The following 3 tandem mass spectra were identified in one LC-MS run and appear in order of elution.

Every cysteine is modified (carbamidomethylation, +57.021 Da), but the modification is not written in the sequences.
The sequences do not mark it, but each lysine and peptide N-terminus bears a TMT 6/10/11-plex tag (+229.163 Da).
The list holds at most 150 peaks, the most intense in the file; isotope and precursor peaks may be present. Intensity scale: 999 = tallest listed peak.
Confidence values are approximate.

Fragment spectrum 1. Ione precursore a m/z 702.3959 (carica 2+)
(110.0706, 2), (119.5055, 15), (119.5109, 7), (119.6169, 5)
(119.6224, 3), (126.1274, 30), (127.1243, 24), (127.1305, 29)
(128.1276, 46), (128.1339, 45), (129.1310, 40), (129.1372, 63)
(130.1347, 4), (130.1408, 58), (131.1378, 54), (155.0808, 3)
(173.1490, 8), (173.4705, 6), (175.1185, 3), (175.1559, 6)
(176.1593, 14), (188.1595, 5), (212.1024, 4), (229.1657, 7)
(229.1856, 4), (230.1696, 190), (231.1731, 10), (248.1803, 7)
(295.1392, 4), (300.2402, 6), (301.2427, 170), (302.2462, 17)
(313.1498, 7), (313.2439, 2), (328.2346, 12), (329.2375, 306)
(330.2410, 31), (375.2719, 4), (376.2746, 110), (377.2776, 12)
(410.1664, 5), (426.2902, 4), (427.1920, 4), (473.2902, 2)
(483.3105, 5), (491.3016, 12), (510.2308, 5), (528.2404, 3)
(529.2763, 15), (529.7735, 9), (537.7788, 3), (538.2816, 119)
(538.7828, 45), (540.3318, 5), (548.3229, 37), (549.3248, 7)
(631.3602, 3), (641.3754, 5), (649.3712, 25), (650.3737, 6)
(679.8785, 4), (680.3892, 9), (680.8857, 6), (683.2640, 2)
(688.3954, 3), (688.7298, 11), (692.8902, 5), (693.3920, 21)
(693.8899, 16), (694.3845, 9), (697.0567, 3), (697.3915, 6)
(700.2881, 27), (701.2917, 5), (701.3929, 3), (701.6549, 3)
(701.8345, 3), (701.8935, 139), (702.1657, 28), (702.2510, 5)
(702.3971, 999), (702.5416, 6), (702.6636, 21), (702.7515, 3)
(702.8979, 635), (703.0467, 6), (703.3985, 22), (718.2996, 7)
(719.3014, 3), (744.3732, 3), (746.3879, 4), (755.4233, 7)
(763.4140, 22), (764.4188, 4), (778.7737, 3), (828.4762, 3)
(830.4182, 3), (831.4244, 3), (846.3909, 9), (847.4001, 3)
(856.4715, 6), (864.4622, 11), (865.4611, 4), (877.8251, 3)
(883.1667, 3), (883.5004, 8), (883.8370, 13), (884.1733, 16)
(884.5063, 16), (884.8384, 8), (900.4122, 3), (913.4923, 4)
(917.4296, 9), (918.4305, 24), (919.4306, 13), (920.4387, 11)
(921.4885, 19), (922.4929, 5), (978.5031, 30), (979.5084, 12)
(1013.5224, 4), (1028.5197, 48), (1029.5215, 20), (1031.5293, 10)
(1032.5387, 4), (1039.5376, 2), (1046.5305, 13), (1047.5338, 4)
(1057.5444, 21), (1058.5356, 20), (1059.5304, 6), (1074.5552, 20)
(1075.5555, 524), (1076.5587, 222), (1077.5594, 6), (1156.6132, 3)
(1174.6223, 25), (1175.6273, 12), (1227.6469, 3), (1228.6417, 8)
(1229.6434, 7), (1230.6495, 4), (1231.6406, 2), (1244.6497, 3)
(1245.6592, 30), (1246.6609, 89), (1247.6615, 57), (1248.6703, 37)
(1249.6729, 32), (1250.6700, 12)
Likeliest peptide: VPGGTNTGDK
Conf.: confident, 99%
Intensity explained: 68%
Species: Chaetomium thermophilum
Observed mass: 1402.777 Da
Stretches of unproven order: none
Explained peaks: precursor²⁺ at 702.3971 | y9 at 1075.5555 | b1 at 329.2375 | y9+i at 1076.5587 | intact tag at 230.1696 | a1 at 301.2427 | y9²⁺ at 538.2816 | y1 at 376.2746 | reporter at 129.1372 | reporter at 130.1408 | reporter at 131.1378 | b9 at 1028.5197 | reporter at 128.1276 | y9²⁺+i at 538.7828 | reporter at 128.1339 | reporter at 129.1310 | y3 at 548.3229 | b1+i at 330.2410 | reporter at 126.1274 | y8 at 978.5031 | reporter at 127.1305 | y4 at 649.3712 | reporter at 127.1243 | y5 at 763.4140 | precursor-H2O²⁺ at 693.3920 | y9-H2O at 1057.5444 | b9+i at 1029.5215 | y7 at 921.4885 | a1+i at 302.2462 | precursor-H2O²⁺+i at 693.8899 | y9-H2O²⁺ at 529.2763 | y8+i at 979.5084 | y1+i at 377.2776 | y2 at 491.3016 | y6 at 864.4622 | intact tag+i at 231.1731 | y9-H2O²⁺+i at 529.7735 | y3+i at 549.3248 | internal PGGT at 313.1498 | b6 at 755.4233 | y9+2i at 1077.5594 | y4+i at 650.3737 | b7 at 856.4715 | b3 at 483.3105 | b4 at 540.3318 | b5 at 641.3754 | y7+i at 922.4929 | y5-NH3 at 746.3879 | internal PGGTN at 427.1920 | reporter at 130.1347 | b8 at 913.4923 | b2 at 426.2902 | y5+i at 764.4188 | internal PGG at 212.1024 | y6+i at 865.4611 | internal PGGTNT at 528.2404 | y4-H2O at 631.3602 | internal PG at 155.0808 | a7 at 828.4762 | y2-H2O at 473.2902

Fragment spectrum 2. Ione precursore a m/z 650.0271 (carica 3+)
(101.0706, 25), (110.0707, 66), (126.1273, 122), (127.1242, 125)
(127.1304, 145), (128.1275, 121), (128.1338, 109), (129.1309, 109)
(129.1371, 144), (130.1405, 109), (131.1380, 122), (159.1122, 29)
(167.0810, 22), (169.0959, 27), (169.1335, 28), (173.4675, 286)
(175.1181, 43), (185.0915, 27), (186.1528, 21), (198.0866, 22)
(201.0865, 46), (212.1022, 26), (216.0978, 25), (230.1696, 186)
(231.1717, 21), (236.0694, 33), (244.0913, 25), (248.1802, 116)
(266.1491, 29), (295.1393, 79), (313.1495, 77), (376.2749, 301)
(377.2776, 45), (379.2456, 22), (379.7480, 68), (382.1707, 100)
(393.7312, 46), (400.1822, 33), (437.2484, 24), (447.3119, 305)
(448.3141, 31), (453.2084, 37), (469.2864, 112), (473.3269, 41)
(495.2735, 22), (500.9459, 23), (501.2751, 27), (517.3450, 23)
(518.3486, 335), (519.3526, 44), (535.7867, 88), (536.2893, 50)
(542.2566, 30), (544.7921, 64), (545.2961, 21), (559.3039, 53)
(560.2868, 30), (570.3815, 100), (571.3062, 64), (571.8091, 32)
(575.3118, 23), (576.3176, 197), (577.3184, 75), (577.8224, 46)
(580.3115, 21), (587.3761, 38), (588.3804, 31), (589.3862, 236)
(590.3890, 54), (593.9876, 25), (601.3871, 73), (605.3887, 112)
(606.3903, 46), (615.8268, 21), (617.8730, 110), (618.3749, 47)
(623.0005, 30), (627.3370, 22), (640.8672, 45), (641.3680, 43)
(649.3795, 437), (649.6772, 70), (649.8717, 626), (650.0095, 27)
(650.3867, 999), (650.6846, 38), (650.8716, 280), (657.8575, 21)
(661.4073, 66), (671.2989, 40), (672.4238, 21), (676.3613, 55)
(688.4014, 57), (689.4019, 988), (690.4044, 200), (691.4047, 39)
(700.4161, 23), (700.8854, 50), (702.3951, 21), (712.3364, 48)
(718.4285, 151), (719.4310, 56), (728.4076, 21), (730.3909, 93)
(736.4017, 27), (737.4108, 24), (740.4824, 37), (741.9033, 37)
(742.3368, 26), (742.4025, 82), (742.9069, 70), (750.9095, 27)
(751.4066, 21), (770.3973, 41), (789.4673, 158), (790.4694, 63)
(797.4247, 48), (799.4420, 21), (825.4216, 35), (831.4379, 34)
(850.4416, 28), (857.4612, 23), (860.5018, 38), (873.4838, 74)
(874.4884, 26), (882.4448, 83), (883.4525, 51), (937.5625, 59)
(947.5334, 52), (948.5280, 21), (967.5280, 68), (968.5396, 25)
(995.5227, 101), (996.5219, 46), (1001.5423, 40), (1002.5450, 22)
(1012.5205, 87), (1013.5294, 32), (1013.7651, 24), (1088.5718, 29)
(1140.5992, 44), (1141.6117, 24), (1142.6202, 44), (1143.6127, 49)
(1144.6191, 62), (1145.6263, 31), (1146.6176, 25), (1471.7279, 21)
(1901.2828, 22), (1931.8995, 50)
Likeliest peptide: TSSALPSQSAAEAAAK
Conf.: confident, 99%
Intensity explained: 44%
Species: Chaetomium thermophilum
Observed mass: 1947.059 Da
Stretches of unproven order: T1-A4, P6-S7
Explained peaks: b5 at 689.4019 | y3 at 518.3486 | y2 at 447.3119 | y1 at 376.2749 | y4 at 589.3862 | b5+i at 690.4044 | b4 at 576.3176 | intact tag at 230.1696 | y6 at 789.4673 | y5 at 718.4285 | reporter at 127.1304 | reporter at 129.1371 | reporter at 127.1242 | reporter at 126.1273 | reporter at 131.1380 | reporter at 128.1275 | reporter at 130.1405 | reporter at 129.1309 | reporter at 128.1338 | internal PSQ-H2O at 295.1393 | internal PSQ at 313.1495 | b4+i at 577.3184 | b7 at 873.4838 | a5 at 661.4073 | y6+i at 790.4694 | y10-H2O at 1144.6191 | y5+i at 719.4310 | y4+i at 590.3890 | y8 at 947.5334 | internal AE at 201.0865 | y1+i at 377.2776 | y3+i at 519.3526 | b8 at 1001.5423 | b5+2i at 691.4047 | y7 at 860.5018 | internal PSQS at 400.1822 | y10-H2O+i at 1145.6263 | y2+i at 448.3141 | internal PSQSAA at 542.2566 | b9 at 1088.5718 | internal PS at 185.0915 | b7+i at 874.4884 | internal SQ at 216.0978 | immonium Q at 101.0706 | y5-H2O at 700.4161 | internal SQ-H2O at 198.0866 | internal PS-H2O at 167.0810 | b8+i at 1002.5450 | intact tag+i at 231.1717

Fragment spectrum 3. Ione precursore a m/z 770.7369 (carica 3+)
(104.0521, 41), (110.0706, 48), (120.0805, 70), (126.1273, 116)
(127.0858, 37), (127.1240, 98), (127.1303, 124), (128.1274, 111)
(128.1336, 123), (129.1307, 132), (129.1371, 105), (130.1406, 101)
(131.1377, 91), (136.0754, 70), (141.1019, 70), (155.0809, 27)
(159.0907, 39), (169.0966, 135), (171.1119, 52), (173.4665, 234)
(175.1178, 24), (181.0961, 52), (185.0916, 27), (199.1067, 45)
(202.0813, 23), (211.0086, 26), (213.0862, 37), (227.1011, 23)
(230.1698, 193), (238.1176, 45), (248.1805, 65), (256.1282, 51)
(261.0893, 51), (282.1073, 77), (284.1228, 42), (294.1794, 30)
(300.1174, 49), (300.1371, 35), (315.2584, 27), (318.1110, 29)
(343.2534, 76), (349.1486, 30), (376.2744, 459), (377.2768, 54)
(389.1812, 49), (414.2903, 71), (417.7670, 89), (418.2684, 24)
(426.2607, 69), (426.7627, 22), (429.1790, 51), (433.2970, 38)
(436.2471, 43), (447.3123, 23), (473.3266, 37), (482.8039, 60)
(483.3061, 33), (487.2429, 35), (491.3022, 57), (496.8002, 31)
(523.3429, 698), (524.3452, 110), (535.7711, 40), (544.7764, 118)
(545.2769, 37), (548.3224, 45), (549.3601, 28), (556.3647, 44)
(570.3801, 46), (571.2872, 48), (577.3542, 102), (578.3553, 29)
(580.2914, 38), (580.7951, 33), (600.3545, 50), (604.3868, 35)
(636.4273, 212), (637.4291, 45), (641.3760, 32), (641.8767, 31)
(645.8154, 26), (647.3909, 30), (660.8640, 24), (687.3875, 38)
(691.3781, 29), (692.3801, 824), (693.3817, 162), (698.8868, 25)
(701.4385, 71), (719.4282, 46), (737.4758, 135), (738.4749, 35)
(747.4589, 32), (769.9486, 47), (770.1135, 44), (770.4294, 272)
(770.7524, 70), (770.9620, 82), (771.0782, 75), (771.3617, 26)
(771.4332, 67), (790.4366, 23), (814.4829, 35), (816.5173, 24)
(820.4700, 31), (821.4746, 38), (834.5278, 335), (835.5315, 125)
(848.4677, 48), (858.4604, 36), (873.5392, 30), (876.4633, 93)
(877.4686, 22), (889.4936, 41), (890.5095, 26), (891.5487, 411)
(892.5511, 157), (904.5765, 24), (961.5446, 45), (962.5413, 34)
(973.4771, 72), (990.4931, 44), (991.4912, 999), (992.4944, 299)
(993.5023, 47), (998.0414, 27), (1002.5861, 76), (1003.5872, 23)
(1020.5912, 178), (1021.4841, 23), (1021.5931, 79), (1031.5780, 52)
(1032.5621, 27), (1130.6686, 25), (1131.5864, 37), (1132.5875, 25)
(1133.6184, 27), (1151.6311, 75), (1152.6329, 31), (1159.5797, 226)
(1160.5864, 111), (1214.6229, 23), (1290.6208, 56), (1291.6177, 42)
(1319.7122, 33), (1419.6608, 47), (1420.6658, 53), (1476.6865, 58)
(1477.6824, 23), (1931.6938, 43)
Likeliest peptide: LAYDPSDPAMEGPTLFK
Conf.: confident, 99%
Intensity explained: 75%
Species: Chaetomium thermophilum
Observed mass: 2309.189 Da
Stretches of unproven order: P5-S6, P8-A9
Explained peaks: b7 at 991.4912 | b4 at 692.3801 | y2 at 523.3429 | y1 at 376.2744 | y6 at 891.5487 | y5 at 834.5278 | b7+i at 992.4944 | b9 at 1159.5797 | y3 at 636.4273 | intact tag at 230.1698 | y7 at 1020.5912 | b4+i at 693.3817 | y6+i at 892.5511 | internal PA at 169.0966 | y4 at 737.4758 | reporter at 129.1307 | y5+i at 835.5315 | reporter at 127.1303 | reporter at 128.1336 | reporter at 126.1273 | reporter at 128.1274 | b9+i at 1160.5864 | y2+i at 524.3452 | reporter at 129.1371 | b3 at 577.3542 | reporter at 130.1406 | reporter at 127.1240 | b6 at 876.4633 | reporter at 131.1377 | y5²⁺ at 417.7670 | y7+i at 1021.5931 | internal DPS-H2O at 282.1073 | y7-H2O at 1002.5861 | b1 at 343.2534 | y8 at 1151.6311 | b7-H2O at 973.4771 | b2 at 414.2903 | immonium F at 120.0805 | internal PA-CO at 141.1019 | immonium Y at 136.0754 | b12 at 1476.6865 | b10 at 1290.6208 | y1+i at 377.2768 | b11+i at 1420.6658 | internal PT-CO at 171.1119 | internal PT-H2O at 181.0961 | internal GPT at 256.1282 | internal PAME at 429.1790 | internal ME at 261.0893 | internal DPS at 300.1174 | a6 at 848.4677 | b7+2i at 993.5023 | b11 at 1419.6608 | y3+i at 637.4291 | internal PT at 199.1067 | internal GPT-H2O at 238.1176 | internal DPA at 284.1228 | b10+i at 1291.6177 | immonium M at 104.0521 | internal DP at 213.0862 | a9 at 1131.5864 | internal GP-CO at 127.0858 | b6-H2O at 858.4604 | y4+i at 738.4749 | internal PAM at 300.1371 | y10 at 1319.7122 | y8+i at 1152.6329 | y6-H2O at 873.5392 | internal MEG at 318.1110 | b3+i at 578.3553 | a3 at 549.3601 | internal PS at 185.0916 | y8-H2O at 1133.6184 | a1 at 315.2584 | internal GP at 155.0809 | a9+i at 1132.5875 | y5²⁺+i at 418.2684 | y5-H2O at 816.5173 | b12+i at 1477.6824 | y7-H2O+i at 1003.5872 | b6+i at 877.4686

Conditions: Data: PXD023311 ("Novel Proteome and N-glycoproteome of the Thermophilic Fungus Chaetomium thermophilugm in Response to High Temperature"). organism=Thermochaetoides thermophila. Sample details: strain: CGMCC 3.17990; material: mycelium; medium: CCM medium; time: 3 days growth; temperature: 30, 50 and 55 °C mixed in one TMT set; fraction: 1. The protease used was trypsin. Instrument and fragmentation method: Q Exactive Plus, HCD.